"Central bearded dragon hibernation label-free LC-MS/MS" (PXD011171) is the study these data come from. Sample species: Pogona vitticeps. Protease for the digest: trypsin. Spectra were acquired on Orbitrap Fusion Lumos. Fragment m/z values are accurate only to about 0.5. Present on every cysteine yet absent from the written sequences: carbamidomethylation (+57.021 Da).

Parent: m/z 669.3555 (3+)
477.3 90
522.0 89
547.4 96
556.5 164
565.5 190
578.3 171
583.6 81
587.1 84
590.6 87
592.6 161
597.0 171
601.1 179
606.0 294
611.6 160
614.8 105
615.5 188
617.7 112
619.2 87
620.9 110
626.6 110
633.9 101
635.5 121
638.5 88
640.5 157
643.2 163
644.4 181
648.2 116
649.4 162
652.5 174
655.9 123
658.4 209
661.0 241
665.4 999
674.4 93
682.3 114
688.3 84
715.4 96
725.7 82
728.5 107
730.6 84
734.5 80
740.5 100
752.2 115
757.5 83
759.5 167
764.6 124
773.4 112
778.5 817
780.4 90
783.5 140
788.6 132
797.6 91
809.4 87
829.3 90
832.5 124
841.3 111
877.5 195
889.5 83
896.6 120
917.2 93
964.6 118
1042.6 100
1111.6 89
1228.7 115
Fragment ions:
477.3 y4
522.0 b10²⁺
565.5 b11²⁺
578.3 y5
590.6 y11²⁺
633.9 y12²⁺
665.4 y6
682.3 y13²⁺
740.5 b7
778.5 y7
877.5 y8
964.6 y9
1042.6 b10
1111.6 b11-H2O
1228.7 b12
Best candidate: KKSTPTPSTNSVLSTSTNR
Match confidence: confident
Modifications: none
Mass error: +0.3 ppm
Matched intensity: 35%
Source protein: non-specific serine/threonine protein kinase (MARK2, A0ABM5F477)
Neutral mass: 2005.045 Da
Stretches of unproven order: K1-T6, T9-N10, S16-R19